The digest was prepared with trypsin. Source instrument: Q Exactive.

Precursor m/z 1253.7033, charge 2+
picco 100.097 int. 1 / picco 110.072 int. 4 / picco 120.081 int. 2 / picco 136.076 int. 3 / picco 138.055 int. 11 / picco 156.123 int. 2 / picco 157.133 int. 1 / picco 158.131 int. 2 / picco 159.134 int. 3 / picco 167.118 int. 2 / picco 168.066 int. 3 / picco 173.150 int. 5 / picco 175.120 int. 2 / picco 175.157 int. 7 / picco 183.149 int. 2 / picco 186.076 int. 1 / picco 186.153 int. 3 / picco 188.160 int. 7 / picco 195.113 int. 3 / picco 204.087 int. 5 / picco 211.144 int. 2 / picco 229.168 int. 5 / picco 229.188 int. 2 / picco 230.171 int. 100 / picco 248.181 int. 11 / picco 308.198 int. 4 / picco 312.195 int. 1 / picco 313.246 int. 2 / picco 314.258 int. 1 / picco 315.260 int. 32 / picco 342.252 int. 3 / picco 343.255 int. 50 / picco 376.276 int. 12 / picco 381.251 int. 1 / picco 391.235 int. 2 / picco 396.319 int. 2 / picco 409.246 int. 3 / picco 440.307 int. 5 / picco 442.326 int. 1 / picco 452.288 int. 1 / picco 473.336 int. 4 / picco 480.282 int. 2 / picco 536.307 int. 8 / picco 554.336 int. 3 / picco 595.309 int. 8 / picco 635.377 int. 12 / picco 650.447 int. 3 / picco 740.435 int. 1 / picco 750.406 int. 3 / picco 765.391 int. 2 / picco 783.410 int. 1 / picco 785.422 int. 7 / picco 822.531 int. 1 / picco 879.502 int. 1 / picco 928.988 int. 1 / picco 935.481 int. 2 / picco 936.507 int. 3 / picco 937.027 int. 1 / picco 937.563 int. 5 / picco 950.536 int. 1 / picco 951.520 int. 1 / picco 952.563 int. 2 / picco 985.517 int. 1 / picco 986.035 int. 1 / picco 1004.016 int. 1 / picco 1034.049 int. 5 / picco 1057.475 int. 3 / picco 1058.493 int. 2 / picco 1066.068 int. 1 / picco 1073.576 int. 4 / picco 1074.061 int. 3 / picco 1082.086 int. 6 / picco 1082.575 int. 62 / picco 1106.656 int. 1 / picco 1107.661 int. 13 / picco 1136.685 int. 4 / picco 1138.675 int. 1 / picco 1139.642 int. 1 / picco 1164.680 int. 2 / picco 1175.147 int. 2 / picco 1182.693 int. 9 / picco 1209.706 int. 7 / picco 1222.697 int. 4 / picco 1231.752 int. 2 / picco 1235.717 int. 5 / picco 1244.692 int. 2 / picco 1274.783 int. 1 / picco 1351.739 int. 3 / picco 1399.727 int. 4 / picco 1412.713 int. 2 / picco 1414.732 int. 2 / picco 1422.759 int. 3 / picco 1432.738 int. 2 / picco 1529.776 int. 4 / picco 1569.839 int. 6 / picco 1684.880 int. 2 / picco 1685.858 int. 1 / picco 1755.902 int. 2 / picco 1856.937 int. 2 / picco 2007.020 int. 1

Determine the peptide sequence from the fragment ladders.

The precursor sits at m/z 1253.7033 with charge 2+, so the neutral mass is 2505.392 Da.

The y ladder begins at 19.018 (water plus a proton) and is read from the C-terminus:
y1 376.276: +357.258 = K(+229.16)
y2 536.307: +160.031 = C(+57.02)
y3 635.377: +99.070 = V
y4 750.406: +115.029 = D
y5 1107.661: +357.255 = K(+229.16)
y6 1222.697: +115.036 = D
y7 1351.739: +129.042 = E
y8 1422.759: +71.020 = A
y9 1569.839: +147.080 = F
y10 1684.880: +115.041 = D
y11 1755.902: +71.022 = A
y12 1856.937: +101.035 = T
The gap from the last y ion to the whole peptide (MH+) is 649.46, which corresponds to a gap of unknown composition

Series: b; read from: N-terminus; start: a proton (1.007):
b1 343.255: +342.248 = L/I with the terminal +229.16
b2 440.307: +97.052 = P
b4 650.447: +210.140 = a gap, perhaps L/I + P
b6 822.531: +172.084 = a gap, perhaps A + T
b7 937.563: +115.032 = D
b? 1399.727: +462.164 = a gap of unknown composition

Result: [TMT6plex]-LP<210.140>TADFAEDK[TMT6plex]DVC[Carbamidomethyl]K[TMT6plex], incomplete where a mass is shown. Any L could be I.

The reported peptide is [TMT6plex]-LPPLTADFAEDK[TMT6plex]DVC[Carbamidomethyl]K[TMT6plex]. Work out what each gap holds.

PL accounts for the 210.140 gap (calc. 210.137).
Whole peptide: calculated 2505.376 Da, measured 2505.392.

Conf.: 0.99
Explained peaks:
230.171  intact tag
1082.575  y15^2
343.255  b1
315.260  a1
1107.661  y5
635.377  y3
376.276  y1
536.307  y2
595.309  int PPLTAD
785.422  y9^2
1569.839  y9
440.307  b2
1034.049  y14^2
937.563  b7
1399.727  b11
308.198  int PPL
1073.576  y15-18^2
1222.697  y6
750.406  y4
409.246  int PPLT
936.507  b13^2
1422.759  y8
1074.061  y15-17^2
650.447  b4
195.113  int PP
1351.739  y7
1244.692  prec-18^2
211.144  int PL
120.081  imm(F)
480.282  int PPLTA
167.118  int PP-28
1755.902  y11
183.149  int PL-28
1684.880  y10
1856.937  y12
822.531  b6
986.035  b14^2
928.988  y12^2
312.195  int PLT
985.517  y13^2
1066.068  b15^2